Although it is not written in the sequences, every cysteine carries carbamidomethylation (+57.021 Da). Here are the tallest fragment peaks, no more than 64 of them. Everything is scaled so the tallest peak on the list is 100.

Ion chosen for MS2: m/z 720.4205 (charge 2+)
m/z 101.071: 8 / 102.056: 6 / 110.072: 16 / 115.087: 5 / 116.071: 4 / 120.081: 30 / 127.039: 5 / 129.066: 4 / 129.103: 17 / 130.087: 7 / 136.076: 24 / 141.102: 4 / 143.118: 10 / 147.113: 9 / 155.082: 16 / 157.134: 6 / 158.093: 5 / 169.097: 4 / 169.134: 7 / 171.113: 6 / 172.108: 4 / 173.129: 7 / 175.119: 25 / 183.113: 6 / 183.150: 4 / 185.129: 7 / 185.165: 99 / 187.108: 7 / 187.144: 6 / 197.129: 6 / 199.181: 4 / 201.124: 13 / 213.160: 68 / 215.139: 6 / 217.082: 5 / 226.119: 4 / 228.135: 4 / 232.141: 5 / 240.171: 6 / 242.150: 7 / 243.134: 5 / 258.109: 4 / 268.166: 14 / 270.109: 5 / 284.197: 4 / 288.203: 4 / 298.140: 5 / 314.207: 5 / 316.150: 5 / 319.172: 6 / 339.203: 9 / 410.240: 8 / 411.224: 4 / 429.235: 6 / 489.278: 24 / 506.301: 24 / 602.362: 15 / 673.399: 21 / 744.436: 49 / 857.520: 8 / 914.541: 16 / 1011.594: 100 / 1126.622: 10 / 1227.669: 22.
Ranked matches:
1. IVTDPGIAAIGLSGR (99%)
Modified residues: none | Chemical formula: C63H110N18O20 | Mass error: +8.4 ppm | Matched intensity: 75% | Bonds covered: 12 of 14 | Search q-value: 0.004 | Source protein: Alcohol dehydrogenase 4 (ADH4, P10127) | Residues: 37-51 | Precursor neutral mass: 1438.826 Da | Peptide ends: one end was not made by the enzyme
Fragment annotation: 143.118 = internal GI-CO, 155.082 = internal PG, 157.134 = internal IA-CO, 158.093 = y(1)-NH3, 171.113 = internal GI, 173.129 = internal VT-CO, 175.119 = y(1), 183.113 = internal VT-H2O, 185.129 = internal IA, 185.165 = a(2), 201.124 = internal VT, 213.160 = b(2), 217.082 = internal TD, 232.141 = y(2), 242.150 = internal GIA, 268.166 = internal PGI, 270.109 = internal DPG, 284.197 = internal IGL, 298.140 = internal VTD-H2O, 314.207 = b(3), 316.150 = internal VTD, 319.172 = y(3), 339.203 = internal PGIA, 410.240 = internal PGIAA, 411.224 = b(4)-H2O, 429.235 = b(4), 489.278 = y(5), 506.301 = y(11)(2+), 602.362 = y(6), 673.399 = y(7), 744.436 = y(8), 857.520 = y(9), 914.541 = y(10), 1011.594 = y(11), 1126.622 = y(12), 1227.669 = y(13)

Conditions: The sample: material: painting ground layer (canvas). Cleavage enzyme: trypsin. These are HCD spectra acquired on Q Exactive HF.